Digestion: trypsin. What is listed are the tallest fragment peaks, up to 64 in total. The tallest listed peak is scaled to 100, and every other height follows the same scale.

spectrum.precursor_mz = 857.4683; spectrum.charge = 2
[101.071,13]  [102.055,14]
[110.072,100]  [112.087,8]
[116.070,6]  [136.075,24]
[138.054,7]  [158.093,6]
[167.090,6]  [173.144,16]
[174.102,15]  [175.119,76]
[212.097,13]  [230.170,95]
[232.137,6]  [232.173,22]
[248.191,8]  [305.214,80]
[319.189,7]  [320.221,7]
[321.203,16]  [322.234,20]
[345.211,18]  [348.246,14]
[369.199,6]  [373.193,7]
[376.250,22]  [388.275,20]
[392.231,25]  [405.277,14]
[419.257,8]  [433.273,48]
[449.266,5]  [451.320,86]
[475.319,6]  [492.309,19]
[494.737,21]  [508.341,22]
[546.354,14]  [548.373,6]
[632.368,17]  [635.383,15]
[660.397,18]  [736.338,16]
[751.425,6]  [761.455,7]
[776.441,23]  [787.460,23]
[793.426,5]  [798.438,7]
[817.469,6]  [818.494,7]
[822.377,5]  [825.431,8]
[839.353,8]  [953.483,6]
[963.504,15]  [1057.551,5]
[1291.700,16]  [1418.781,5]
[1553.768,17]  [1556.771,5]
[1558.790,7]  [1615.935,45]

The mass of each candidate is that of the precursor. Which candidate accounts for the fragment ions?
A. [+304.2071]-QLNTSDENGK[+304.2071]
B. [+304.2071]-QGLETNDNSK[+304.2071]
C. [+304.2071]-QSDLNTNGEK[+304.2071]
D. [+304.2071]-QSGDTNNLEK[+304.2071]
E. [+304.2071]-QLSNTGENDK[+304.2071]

Option: A; peptide: [+304.2071]-QLNTSDENGK[+304.2071]. Matched b and y ions stand at 9 for A, 2 for B, 4 for C, 2 for D and 3 for E.

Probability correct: 99%
Ions assigned:
m/z 101.071: immonium Q
m/z 102.055: immonium E
m/z 305.214: tag ion
m/z 405.277: a1
m/z 433.273: b1
m/z 451.320: y1
m/z 508.341: y2
m/z 546.354: b2
m/z 660.397: b3
m/z 751.425: y4
m/z 761.455: b4
m/z 953.483: y6
m/z 963.504: b6